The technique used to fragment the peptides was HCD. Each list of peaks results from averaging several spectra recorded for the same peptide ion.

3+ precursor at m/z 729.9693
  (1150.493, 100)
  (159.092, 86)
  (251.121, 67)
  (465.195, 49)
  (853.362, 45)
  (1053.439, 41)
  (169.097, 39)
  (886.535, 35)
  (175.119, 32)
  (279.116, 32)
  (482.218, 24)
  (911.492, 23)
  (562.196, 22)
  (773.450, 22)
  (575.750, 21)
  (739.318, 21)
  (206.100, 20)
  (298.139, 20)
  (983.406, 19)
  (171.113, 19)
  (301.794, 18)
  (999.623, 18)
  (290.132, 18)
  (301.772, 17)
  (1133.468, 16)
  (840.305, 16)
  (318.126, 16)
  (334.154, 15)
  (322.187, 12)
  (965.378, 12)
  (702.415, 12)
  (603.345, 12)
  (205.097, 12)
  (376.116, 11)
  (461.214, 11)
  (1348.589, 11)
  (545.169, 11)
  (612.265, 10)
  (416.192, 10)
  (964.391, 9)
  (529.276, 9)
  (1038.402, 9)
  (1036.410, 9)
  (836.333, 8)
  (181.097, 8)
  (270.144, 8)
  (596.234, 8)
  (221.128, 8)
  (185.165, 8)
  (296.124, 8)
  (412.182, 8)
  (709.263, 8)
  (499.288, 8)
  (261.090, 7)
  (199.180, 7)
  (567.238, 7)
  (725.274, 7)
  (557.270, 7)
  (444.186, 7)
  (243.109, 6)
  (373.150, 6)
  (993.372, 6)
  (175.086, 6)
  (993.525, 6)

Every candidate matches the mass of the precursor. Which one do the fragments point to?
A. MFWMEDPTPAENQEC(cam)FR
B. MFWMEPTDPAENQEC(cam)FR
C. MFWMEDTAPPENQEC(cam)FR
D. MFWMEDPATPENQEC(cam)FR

Answer: A (MFWMEDPTPAENQEC(cam)FR).

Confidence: 99%
Labelled peaks:
- y1 +R, 175.119
- y2 +F, 322.187
- y3 +C(cam), 482.218
- y5 +QE, 739.318
- y6 +N, 853.362
- y8 +AE, 1053.439
- y9 +P, 1150.493
- y9++, 575.750
- y11 +PT, 1348.589
- b2 +MF, 279.116
- b3 +W, 465.195
- b4 +M, 596.234
- b5 +E, 725.274
- b6 +D, 840.305
- b8 +PT, 1038.402
- y6-NH3, 836.333
- y7-H2O, 964.391
- y7-NH3, 965.378
- y8-NH3, 1036.410
- y9-NH3, 1133.468
- y9-NH3++, 567.238
- a2, 251.121
- PA internal, 169.097
- NQ internal, 243.109
- ME internal, 261.090
- TPA internal, 270.144
- WM-CO internal, 290.132
- PAE internal, 298.139
- WM internal, 318.126
- FW internal, 334.154
- MED internal, 376.116
- PAEN internal, 412.182
- WMED internal, 562.196
- W immonium, 159.092